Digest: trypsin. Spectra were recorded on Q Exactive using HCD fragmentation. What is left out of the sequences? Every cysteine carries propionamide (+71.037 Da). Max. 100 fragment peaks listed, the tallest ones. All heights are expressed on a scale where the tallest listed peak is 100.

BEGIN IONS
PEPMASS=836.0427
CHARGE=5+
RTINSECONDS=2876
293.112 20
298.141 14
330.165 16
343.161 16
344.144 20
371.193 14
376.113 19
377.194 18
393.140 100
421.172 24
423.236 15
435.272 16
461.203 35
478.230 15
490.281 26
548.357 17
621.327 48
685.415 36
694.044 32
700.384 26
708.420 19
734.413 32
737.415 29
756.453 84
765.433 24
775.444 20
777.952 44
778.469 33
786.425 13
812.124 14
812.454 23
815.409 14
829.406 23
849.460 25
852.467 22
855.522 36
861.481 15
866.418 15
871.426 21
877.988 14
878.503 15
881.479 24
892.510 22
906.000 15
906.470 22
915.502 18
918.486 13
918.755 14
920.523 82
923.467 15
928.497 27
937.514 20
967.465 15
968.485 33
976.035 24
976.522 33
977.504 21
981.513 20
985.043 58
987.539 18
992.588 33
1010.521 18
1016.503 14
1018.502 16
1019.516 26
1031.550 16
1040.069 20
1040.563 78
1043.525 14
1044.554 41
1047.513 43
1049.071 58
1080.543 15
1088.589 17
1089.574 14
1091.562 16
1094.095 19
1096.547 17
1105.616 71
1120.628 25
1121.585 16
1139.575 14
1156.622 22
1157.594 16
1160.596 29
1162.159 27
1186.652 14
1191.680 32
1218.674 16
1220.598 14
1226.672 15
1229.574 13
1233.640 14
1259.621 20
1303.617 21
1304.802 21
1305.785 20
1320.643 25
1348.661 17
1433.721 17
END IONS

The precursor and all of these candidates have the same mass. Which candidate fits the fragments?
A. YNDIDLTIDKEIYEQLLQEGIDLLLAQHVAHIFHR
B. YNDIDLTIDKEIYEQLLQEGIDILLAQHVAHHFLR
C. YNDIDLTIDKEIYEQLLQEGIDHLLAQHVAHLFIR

C, YNDIDLTIDKEIYEQLLQEGIDHLLAQHVAHLFIR.

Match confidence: 99%
Annotated peaks: b3 at 393.140; y6 at 756.453; y16++ at 920.523; y18-NH3++ at 1040.563; y19++ at 1105.616; y18++ at 1049.071; y17++ at 985.043; y13++ at 777.952; y5 at 685.415; y7 at 855.522; y17-NH3++ at 976.522; y8 at 992.588; y10 at 1191.680; y19+++ at 737.415; y20++ at 1162.159; b26+++ at 1019.516; y9 at 1120.628; b11 at 1320.643; internal YEQ at 421.172; y17-H2O++ at 976.035; b11-NH3 at 1303.617; internal YE at 293.112; internal DID at 344.144; y18-H2O++ at 1040.069; b3-NH3 at 376.113; y4 at 548.357; b12 at 1433.721; internal DLT at 330.165; internal NDI at 343.161; y3 at 435.272; internal EQL at 371.193